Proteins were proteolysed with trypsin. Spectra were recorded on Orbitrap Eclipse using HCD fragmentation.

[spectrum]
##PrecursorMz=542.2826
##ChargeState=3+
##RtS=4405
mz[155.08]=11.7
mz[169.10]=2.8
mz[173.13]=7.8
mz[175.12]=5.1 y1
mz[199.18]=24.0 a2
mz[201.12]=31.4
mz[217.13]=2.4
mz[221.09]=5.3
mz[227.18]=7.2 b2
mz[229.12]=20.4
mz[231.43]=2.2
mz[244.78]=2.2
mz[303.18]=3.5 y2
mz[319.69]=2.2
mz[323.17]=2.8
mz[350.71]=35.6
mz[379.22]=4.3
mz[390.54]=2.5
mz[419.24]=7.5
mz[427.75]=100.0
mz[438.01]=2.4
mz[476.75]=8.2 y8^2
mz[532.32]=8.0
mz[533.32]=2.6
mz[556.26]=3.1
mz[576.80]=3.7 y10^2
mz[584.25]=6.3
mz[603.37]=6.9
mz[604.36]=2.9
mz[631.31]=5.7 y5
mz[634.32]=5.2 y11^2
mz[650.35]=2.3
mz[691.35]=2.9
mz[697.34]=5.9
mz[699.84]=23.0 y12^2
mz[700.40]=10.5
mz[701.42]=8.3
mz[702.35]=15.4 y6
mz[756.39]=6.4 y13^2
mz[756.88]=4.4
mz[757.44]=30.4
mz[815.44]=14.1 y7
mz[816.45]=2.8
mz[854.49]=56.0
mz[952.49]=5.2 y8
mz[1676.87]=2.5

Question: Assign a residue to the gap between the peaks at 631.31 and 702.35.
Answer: Gap 71.04: alanine (A), residue mass 71.04.

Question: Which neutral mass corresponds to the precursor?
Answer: Result 1623.826 Da; calc: (m/z − 1.00728) × 3.

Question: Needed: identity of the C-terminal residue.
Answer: R, arginine.

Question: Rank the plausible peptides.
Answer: LIMDSLHIAAQEQR
Estimated confidence: 0.90

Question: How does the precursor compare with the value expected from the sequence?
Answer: Expected m/z 542.2874; deviation -8.8 ppm.